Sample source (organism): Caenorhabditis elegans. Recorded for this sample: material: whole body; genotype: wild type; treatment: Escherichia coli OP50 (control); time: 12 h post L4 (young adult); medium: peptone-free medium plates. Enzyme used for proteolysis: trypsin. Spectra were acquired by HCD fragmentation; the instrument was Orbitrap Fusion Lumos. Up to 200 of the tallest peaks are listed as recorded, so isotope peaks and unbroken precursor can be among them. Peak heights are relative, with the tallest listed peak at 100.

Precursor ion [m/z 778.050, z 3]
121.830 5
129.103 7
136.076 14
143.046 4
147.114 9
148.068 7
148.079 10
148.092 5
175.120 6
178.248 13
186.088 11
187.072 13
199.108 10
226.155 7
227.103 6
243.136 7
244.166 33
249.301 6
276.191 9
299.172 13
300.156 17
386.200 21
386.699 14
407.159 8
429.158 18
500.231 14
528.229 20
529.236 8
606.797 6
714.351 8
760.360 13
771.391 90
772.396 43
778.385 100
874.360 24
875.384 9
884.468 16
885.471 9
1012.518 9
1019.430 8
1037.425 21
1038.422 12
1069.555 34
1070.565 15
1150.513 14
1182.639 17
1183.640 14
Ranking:
* DAIEMANEYLIGQLPESDVPK - confident, 99%
PTMs: none
Molecular formula: C102H162N24O36S
Matched intensity: 68%
Protein match: Cytochrome b5 heme-binding domain-containing protein (cytb-5.2, O01816)
Neutral mass: 2331.128 Da
Order not fixed by the main ion series: D1-A2, E4-E8, G12-Q13, P15-V19
Peak assignments: 147.114 y1, 244.166 y2, 771.391 y7, 386.200 y7++, 884.468 y8, 1069.555 y10, 1182.639 y11, 187.072 b2, 300.156 b3, 874.360 b8, 1037.425 b9, 1150.513 b10, 129.103 y1-H2O, 226.155 y2-H2O, 186.088 int. AN, 199.108 int. PE-CO, 227.103 int. PE, 243.136 int. IE, 299.172 int. IGQ, 407.159 int. NEY, 528.229 int. PESDV, 136.076 Y immonium, 386.699 y7++ 13C, 529.236 int. PESDV 13C, 772.396 y7 13C, 885.471 y8 13C, 1038.422 b9 13C, 1070.565 y10 13C, 1183.640 y11 13C